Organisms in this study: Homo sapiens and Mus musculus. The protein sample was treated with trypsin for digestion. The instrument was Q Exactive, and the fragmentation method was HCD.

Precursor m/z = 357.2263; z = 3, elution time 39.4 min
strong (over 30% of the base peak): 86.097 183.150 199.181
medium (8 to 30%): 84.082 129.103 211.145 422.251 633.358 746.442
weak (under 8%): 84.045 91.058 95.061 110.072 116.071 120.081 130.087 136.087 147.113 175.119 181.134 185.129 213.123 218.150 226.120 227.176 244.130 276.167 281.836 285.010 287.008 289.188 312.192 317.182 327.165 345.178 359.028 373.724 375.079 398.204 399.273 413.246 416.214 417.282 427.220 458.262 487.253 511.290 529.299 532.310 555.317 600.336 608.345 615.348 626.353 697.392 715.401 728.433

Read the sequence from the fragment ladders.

Since the precursor at m/z 357.2263 has charge 3+, its neutral mass is 1068.657 Da.

y series from the C-terminal end, starting value H2O + H+ (19.018):
y1 147.113: +128.095 = K
y2 218.150: +71.037 = A
y3 289.188: +71.038 = A
y4 417.282: +128.094 = K
y5 532.310: +115.028 = D
y6 633.358: +101.048 = T
y7 746.442: +113.084 = L/I
Last y ion to MH+: 323.22 = a gap of unknown composition

These steps get as far as [gap 323.22]LTDKAAK, leaving the gaps open. Mass does not tell L from I, so L stands for either.

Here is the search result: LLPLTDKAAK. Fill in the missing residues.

323.22 Da is LLP, whose residues add up to 323.221.
The peptide's calculated mass is 1068.654 Da.

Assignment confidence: almost certain, 99%
Peak labels: immonium K-NH3 (84.082) | immonium L/I (86.097) | y1-H2O+ (129.103) | y1-NH3+ (130.087) | y1+ (147.113) | LP-CO internal (183.150) | a2+ (199.181) | LP internal (211.145) | y2+ (218.150) | b2+ (227.176) | DK internal (244.130) | y8+++ (281.836) | y3+ (289.188) | PLT internal (312.192) | y6++ (317.182) | TDK-H2O internal (327.165) | TDK internal (345.178) | y7++ (373.724) | y4-H2O+ (399.273) | y8-H2O++ (413.246) | TDKA internal (416.214) | y4+ (417.282) | y8++ (422.251) | PLTD internal (427.220) | LTDK internal (458.262) | y5+ (532.310) | PLTDK internal (555.317) | y6-H2O+ (615.348) | PLTDKA internal (626.353) | y6+ (633.358) | y7-H2O+ (728.433) | y7+ (746.442)